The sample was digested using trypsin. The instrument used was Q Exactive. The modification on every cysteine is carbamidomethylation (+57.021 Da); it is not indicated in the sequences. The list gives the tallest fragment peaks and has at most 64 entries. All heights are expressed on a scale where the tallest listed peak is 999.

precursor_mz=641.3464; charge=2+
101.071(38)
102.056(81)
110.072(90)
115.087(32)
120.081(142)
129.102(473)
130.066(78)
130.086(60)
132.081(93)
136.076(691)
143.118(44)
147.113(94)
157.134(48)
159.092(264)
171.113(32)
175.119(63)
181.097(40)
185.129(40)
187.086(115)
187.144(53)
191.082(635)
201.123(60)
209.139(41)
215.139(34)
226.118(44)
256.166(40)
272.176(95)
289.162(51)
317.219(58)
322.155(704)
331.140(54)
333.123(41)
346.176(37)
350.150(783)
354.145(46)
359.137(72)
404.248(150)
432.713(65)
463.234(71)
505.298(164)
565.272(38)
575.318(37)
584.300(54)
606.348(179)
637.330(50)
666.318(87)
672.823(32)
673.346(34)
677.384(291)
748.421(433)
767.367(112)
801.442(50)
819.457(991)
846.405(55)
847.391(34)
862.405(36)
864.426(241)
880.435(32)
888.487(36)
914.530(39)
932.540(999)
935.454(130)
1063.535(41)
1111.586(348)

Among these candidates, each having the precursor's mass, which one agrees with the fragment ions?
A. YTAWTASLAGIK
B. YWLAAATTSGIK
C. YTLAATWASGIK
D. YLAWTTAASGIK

YWLAAATTSGIK, candidate B.

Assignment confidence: high
Marked peaks: 932.540 is y10 | 819.457 is y9 | 350.150 is b2 | 322.155 is a2 | 136.076 is immonium Y | 129.102 is y1-H2O | 748.421 is y8 | 677.384 is y7 | 159.092 is immonium W | 606.348 is y6 | 505.298 is y5 | 404.248 is y4 | 147.113 is y1 | 463.234 is b3 | 130.086 is y1-NH3 | 317.219 is y3 | 801.442 is y9-H2O | 157.134 is int LA-CO | 143.118 is int GI-CO | 185.129 is int LA | 256.166 is int LAA | 914.530 is y10-H2O | 171.113 is int GI